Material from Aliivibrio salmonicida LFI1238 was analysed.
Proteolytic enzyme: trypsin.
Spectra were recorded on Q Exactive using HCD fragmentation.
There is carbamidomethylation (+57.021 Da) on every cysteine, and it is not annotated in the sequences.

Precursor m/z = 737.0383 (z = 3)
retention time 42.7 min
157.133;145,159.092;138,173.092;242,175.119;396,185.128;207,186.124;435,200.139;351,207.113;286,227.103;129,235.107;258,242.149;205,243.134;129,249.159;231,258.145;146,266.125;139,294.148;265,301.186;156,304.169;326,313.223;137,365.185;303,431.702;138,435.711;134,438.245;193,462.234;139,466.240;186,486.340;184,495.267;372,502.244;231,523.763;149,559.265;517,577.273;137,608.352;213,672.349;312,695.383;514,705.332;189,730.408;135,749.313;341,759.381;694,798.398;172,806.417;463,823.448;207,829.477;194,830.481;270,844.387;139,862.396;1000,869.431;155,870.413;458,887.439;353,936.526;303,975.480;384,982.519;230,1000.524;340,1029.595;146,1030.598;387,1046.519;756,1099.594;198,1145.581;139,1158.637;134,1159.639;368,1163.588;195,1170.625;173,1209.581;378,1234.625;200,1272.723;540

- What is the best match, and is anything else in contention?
  GKTEM[Oxidation]DALIAYLQSLGHAM[Oxidation]K, 99%

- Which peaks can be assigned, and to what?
  157.133 (int(AL-CO)), 185.128 (int(AL)), 186.124 (b_2), 207.113 (int(AY-CO)), 235.107 (int(AY)), 242.149 (int(LQ)), 258.145 (int(SLG)), 266.125 (int(GHA)), 294.148 (y_2), 301.186 (y_3-CH4SO), 365.185 (y_3), 431.702 (b_8^2), 435.711 (y_8-NH3^2), 438.245 (y_4-CH4SO), 495.267 (y_5-CH4SO), 502.244 (y_4), 523.763 (b_10^2), 559.265 (y_5), 608.352 (y_6-CH4SO), 672.349 (y_6), 695.383 (y_7-CH4SO), 749.313 (b_7), 759.381 (y_7), 798.398 (b_8-CH4SO), 844.387 (b_8-H2O), 862.396 (b_8), 869.431 (y_8-H2O), 870.413 (y_8-NH3), 887.439 (y_8), 936.526 (y_9-CH4SO), 975.480 (b_9), 982.519 (y_9-H2O), 1000.524 (y_9), 1046.519 (b_10), 1099.594 (y_10-CH4SO), 1145.581 (y_10-H2O), 1163.588 (y_10), 1170.625 (y_11-CH4SO), 1209.581 (b_11), 1234.625 (y_11)
Apparently also in the isolation window: AKLESLVEDLVVR (2+, m/z 735.93): 175.119 (y_1), 200.139 (b_2), 313.223 (b_3), 486.340 (y_4), 730.408 (y_6), 829.477 (y_7), 1029.595 (y_9), 1158.637 (y_10)